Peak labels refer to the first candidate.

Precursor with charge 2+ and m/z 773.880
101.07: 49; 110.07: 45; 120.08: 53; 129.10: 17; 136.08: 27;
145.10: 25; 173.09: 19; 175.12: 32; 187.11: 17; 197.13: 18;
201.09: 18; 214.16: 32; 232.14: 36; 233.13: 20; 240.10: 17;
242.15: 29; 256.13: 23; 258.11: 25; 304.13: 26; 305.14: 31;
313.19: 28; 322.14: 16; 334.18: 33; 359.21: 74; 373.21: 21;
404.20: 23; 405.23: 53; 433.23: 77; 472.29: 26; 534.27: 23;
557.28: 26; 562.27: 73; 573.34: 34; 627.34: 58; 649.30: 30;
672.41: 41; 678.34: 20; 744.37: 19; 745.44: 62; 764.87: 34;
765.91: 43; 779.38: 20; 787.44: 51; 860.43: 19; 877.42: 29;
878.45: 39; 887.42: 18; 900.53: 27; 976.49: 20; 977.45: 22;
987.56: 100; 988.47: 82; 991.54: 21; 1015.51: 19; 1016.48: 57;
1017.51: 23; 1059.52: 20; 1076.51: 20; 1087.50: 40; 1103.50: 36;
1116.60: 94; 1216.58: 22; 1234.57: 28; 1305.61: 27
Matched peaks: {"175.12": "y1 +R", "232.14": "y2 +G", "887.42": "y9", "1087.50": "y11 +AE", "1234.57": "y12 +F", "1305.61": "y13 +A", "242.15": "b2 +QL", "313.19": "b3 +A", "101.07": "a1", "214.16": "a2", "764.87": "precursor-18^2", "120.08": "imm. F"}
Sequence: QLAFAEN[Ammonia-loss]GGVVMDGR, probability 35%; alternatively other, probability 65%
Neutral mass: 1545.745 Da

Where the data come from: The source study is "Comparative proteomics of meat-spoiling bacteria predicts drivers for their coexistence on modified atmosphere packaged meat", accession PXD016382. Conditions of this sample: material: bacterial cells; medium: meat simulation medium; time: exponential growth phase. The digesting enzyme was trypsin. For these measurements the instrument was Q Exactive HF-X and fragmentation was done by HCD.